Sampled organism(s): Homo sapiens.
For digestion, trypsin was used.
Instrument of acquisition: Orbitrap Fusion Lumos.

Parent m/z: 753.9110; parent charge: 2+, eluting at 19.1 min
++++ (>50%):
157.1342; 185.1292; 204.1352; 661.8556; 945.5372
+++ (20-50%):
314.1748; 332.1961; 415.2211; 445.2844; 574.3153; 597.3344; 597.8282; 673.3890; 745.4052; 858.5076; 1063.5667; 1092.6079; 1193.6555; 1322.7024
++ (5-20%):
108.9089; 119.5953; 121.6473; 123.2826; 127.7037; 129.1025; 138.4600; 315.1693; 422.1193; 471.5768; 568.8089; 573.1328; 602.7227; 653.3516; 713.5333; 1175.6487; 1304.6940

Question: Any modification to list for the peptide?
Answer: No.

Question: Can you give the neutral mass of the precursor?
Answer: M = (m/z − 1.00728) × 2 = 1505.807 Da.

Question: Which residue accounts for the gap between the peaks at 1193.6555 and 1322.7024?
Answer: Subtraction gives 129.0469, which matches the residue mass of glutamate (E) (129.0426).

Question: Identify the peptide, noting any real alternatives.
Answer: AIETFSGKVELQGK, 0.99

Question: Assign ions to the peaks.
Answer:
129.1025	y1-H2O
157.1342	a2
185.1292	b2
204.1352	y2
314.1748	b3
315.1693	y3-NH3
332.1961	y3
415.2211	b4
445.2844	y4
574.3153	y5
597.3344	y11 2+
653.3516	y12-NH3 2+
661.8556	y12 2+
673.3890	y6
745.4052	precursor-NH3 2+
858.5076	y8
945.5372	y9
1092.6079	y10
1175.6487	b11
1193.6555	y11
1304.6940	y12-H2O
1322.7024	y12